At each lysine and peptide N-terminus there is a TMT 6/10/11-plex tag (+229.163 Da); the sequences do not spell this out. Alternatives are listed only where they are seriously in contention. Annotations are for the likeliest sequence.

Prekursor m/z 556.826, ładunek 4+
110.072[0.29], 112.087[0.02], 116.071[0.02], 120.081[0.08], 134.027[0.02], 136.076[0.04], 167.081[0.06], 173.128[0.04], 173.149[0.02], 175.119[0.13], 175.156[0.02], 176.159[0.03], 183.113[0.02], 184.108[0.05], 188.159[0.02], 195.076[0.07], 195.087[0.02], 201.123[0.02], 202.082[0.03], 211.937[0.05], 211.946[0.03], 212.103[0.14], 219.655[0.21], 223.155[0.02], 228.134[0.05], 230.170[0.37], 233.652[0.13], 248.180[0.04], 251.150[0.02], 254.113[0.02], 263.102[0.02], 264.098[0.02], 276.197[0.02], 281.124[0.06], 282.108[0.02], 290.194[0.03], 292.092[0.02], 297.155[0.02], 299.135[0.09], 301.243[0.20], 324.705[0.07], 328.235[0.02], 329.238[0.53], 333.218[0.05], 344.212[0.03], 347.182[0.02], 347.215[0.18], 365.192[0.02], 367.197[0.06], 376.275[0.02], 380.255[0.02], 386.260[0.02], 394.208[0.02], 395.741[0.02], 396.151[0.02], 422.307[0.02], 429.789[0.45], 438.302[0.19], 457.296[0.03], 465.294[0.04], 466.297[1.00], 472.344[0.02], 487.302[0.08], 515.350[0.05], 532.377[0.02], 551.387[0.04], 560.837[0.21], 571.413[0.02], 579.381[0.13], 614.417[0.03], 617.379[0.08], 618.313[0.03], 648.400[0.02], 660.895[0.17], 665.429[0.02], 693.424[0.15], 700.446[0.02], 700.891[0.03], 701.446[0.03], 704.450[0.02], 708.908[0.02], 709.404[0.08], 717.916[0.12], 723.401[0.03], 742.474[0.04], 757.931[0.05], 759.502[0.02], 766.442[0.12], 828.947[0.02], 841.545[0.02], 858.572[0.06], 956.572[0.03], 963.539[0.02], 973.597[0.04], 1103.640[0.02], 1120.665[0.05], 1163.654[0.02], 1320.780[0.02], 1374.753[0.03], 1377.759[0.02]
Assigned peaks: 175.119: y1 +R, 532.377: y2 +K, 759.502: y4 +QV, 380.255: y4++, 858.572: y5 +V, 429.789: y5++, 973.597: y6 +D, 487.302: y6++, 1120.665: y7 +F, 560.837: y7++, 617.379: y8++ +L, 1320.780: y9 +S, 660.895: y9++, 717.916: y10++ +N, 766.442: y11++ +P, 329.238: b1 +V, 466.297: b2 +H, 233.652: b2++, 579.381: b3 +I, 290.194: b3++, 693.424: b4 +N, 347.215: b4++, 395.741: b5++ +P, 515.350: y2-NH3, 614.417: y3-NH3, 742.474: y4-NH3, 841.545: y5-NH3, 956.572: y6-NH3, 1103.640: y7-NH3, 708.908: y10-H2O++, 709.404: y10-NH3++, 757.931: y11-NH3++, 301.243: a1, 438.302: a2, 551.387: a3, 665.429: a4, 173.128: int(SL-CO), 183.113: int(SL-H2O), 184.108: int(NP-CO), 201.123: int(SL), 202.082: int(NS), 212.103: int(NP), 223.155: int(HI-CO), 228.134: int(IN), 251.150: int(HI), 263.102: int(FD), 281.124: int(PNS-H2O), 299.135: int(PNS), 365.192: int(HIN), 110.072: imm H, 112.087: imm R-NH3, 120.081: imm F, 230.170: intact tag
Putative peptide: VHINPNSLFDVQVKR
Estimated confidence: near certain, 99%
Runners-up: none close
Molecular formula: C95[13C]8H168N26[15N]2O26; Monoisotopic mass: 2223.2894 Da; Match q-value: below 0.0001

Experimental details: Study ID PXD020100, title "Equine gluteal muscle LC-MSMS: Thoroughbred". Material from Equus caballus was analysed. The sample: strain: Thoroughbred; material: gluteus medius muscle; mixed groups: 5 RER-susceptible and 5 control horses in one TMT11 multiplex. Digestion of the proteins employed trypsin. The mass spectrometer used for acquisition was Q Exactive HF.